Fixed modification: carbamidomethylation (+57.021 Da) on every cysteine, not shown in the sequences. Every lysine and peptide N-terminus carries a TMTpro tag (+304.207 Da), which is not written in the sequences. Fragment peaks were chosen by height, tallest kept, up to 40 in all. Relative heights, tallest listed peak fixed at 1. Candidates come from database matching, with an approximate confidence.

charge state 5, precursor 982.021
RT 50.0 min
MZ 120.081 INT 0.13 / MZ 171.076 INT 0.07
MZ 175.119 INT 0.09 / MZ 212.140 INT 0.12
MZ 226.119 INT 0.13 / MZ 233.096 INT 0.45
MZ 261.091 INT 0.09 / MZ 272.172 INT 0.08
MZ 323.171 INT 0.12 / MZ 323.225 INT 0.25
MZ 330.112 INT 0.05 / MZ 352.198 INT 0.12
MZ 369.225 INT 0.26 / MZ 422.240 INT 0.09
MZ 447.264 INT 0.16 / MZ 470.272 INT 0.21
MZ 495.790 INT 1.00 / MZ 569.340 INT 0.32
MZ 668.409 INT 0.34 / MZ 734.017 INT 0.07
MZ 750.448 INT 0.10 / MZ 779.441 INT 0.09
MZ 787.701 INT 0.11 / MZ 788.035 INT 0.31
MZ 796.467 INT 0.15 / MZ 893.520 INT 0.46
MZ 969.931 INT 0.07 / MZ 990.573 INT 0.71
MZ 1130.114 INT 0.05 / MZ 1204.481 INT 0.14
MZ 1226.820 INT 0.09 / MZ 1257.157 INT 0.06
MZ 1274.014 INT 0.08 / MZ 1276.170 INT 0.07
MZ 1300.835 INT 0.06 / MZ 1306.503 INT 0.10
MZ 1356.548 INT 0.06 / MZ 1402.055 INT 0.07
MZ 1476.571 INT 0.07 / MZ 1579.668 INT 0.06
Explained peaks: 120.081 is imm. F; 175.119 is y1; 226.119 is PQ internal; 272.172 is y2; 323.171 is PPQ internal; 352.198 is y3-NH3; 369.225 is y3; 422.240 is PPQV internal; 447.264 is y8 2+; 470.272 is y4; 495.790 is y9 2+; 569.340 is y5; 668.409 is y6; 779.441 is y7-NH3; 796.467 is y7; 893.520 is y8; 990.573 is y9
Sequence: CVSTN[+0.9840]M[+15.9949]CIPASFHCDEESDCPDRSDEFGCMPPQVVTPPR
Reliability: 25%
Not ruled out: CVSTNMCIPASFHCDEESDCPDRSDEFGCM[+15.9949]PPQVVTPPR with an M+1 precursor, 15%; CVSTN[+0.9840]MCIP[+15.9949]ASFHCDEESDCPDRSDEFGCMPPQVVTPPR, 5%; CVSTN[+0.9840]MCIPASFHCDEESDCP[+15.9949]DRSDEFGCMPPQVVTPPR, 5%

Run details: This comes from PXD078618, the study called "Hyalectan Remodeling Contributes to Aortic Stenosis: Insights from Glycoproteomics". Material from Homo sapiens was analysed. Glycoproteomic profiling of human aortic valve leaflets to study extracellular matrix and proteoglycan (hyalectan) remodeling in calcific aortic valve disease. Control valves from transplant donors were compared with noncalcified and calcified regions of diseased valves, multiplexed by TMTpro labelling with a pooled reference channel. Guanidine HCl extracts of valve leaflets; reduction, alkylation, trypsin/LysC digestion, C18 cleanup, TMTpro 16plex labelling, HILIC-Z glycopeptide enrichment into 16 fractions; nanoLC C18 on Orbitrap Ascend with HCD-alt-EThcD. Sample conditions: material: aortic valve leaflet; extract: guanidine HCl extract, glycopeptide enriched (HILIC-Z); multiplexed groups: control valve, noncalcified and calcified regions of diseased valve, pooled reference. The proteins underwent trypsin digestion. Which instrument and fragmentation? Orbitrap Ascend and HCD.